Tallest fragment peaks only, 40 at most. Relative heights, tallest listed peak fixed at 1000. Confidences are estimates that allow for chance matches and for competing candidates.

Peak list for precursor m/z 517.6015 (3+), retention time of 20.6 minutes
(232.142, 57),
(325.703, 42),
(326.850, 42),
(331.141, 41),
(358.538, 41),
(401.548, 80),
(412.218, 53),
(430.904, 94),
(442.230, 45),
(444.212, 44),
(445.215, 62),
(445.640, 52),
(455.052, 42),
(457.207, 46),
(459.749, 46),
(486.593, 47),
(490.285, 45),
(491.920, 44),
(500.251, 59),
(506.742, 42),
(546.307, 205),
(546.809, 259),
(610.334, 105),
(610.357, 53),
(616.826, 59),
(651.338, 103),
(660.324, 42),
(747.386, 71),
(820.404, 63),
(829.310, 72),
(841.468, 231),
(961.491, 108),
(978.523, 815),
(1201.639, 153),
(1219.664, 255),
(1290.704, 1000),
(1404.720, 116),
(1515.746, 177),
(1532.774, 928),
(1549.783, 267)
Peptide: EMAQIHGLARPDGR [firm, 99%]
Modified residues: none | Elemental formula: C64H107N23O20S | Calculated monoisotopic mass: 1549.7783 Da | Bond coverage: 7 of 13 | Protein match: 2,5-diketo-D-gluconic acid reductase (CCNA_03541, A0A0H3CDD0) | Protein's organism: Caulobacter vibrioides | Precursor neutral mass: 1549.783 Da
Ion assignments:
- y2, 232.142
- y4, 444.212
- y8, 841.468
- y9, 978.523
- y10 2+, 546.307
- y11, 1219.664
- y11 2+, 610.334
- y12, 1290.704
- y12 3+, 430.904
- b12 2+, 660.324
- y9-NH3, 961.491
- y11-H2O, 1201.639
- y13-NH3, 1404.720
- b12-H2O 2+, 651.338
- int MAQ, 331.141
- y10 2+ isotope, 546.809

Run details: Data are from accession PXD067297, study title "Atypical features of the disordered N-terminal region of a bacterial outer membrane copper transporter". Sample organism: Caulobacter vibrioides NA1000. Experimental condition: strain: NA1000; medium: PYE. enzyme=trypsin. The measurements were made on timsTOF Pro.